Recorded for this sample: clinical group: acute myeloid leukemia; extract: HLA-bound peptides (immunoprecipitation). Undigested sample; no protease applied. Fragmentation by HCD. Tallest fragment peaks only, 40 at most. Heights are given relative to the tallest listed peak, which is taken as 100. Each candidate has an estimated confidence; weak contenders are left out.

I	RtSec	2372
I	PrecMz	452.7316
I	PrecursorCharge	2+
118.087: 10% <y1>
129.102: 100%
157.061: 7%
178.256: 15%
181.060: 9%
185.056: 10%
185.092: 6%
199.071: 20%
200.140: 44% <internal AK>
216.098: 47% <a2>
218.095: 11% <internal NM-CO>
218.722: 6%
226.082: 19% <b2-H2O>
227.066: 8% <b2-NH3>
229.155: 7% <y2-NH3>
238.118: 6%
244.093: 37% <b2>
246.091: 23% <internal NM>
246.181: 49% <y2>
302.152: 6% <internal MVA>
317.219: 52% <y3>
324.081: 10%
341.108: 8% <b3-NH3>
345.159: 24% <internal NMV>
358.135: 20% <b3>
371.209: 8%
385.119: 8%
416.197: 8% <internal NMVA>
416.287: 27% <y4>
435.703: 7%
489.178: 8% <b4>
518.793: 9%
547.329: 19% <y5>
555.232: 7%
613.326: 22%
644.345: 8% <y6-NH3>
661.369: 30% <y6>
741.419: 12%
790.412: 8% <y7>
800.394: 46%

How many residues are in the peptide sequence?
Length: 8 residues.

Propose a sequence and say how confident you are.
NENMVAKV
ID confidence: 0.99